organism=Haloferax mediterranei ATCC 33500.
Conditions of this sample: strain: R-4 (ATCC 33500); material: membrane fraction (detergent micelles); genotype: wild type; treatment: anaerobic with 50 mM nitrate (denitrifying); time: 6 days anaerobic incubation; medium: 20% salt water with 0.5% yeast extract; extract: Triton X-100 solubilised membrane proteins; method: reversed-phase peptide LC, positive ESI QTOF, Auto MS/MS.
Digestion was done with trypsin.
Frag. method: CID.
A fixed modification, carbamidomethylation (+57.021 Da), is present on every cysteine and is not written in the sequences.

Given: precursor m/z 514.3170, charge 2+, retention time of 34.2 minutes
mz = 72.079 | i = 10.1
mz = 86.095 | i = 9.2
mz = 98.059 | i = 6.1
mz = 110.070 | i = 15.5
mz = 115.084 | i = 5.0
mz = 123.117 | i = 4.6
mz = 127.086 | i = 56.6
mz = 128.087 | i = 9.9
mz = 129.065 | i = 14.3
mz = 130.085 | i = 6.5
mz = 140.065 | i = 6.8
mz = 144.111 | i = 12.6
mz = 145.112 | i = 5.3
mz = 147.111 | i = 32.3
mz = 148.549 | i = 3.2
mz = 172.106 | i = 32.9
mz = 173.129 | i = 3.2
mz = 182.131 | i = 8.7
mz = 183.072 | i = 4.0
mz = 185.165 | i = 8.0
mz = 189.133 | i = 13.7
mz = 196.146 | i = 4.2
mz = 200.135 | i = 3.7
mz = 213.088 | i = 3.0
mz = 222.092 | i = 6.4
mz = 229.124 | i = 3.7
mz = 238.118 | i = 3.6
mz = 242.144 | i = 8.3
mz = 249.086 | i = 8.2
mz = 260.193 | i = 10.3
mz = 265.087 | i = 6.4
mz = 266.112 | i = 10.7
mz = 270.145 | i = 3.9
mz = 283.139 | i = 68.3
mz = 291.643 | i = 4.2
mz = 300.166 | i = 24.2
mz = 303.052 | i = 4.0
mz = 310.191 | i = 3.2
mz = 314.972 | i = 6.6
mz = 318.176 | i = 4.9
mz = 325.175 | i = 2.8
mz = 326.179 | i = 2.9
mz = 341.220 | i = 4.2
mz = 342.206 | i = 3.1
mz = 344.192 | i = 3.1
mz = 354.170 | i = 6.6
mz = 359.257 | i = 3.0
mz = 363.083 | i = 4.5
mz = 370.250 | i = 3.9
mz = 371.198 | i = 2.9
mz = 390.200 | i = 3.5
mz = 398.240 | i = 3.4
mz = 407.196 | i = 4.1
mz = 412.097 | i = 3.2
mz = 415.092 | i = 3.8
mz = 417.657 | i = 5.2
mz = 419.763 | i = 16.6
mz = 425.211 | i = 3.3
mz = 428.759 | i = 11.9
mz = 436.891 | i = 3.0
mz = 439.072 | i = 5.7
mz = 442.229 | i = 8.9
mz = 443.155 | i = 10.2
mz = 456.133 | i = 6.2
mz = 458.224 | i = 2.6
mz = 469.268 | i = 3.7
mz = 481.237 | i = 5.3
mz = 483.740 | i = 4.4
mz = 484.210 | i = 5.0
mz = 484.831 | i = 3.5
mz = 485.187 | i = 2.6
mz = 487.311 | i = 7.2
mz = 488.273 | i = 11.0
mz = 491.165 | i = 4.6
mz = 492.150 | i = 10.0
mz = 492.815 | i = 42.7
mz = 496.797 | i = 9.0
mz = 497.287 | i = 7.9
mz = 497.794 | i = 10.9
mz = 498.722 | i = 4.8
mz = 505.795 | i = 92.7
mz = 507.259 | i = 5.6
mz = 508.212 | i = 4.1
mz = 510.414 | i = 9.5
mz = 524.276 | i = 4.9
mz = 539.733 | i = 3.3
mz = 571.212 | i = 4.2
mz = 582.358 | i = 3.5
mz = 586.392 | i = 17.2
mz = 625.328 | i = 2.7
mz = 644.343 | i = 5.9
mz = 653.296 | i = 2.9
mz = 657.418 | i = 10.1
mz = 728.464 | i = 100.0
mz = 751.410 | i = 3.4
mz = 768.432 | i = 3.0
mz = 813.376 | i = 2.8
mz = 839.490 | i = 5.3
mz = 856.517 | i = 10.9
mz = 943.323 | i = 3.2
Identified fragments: 728.464 = y7, 505.795 = precursor-NH3++, 283.139 = b2-NH3, 147.111 = y1, 300.166 = b2, 586.392 = y5, 144.111 = a1, 428.759 = y8++, 856.517 = y8, 260.193 = y2, 72.079 = immonium V, 657.418 = y6, 86.095 = immonium L/I, 442.229 = b4, 487.311 = y4, 354.170 = b3-NH3, 130.085 = y1-NH3, 839.490 = y8-NH3, 524.276 = b5-NH3, 751.410 = b7-NH3, 425.211 = b4-NH3, 359.257 = y3, 768.432 = b7, 371.198 = b3, 326.179 = b6-H2O++
Peptide candidates:
- K(carb)QAAVQVLK: weak
- (carb)-KQAAVQVLK: very weak
Positional isomers that this scan does not fully resolve.
From protein: Extracellular solute-binding protein (rbsB-2, I3R826); Residues: 405-413; Taxon: Haloferax mediterranei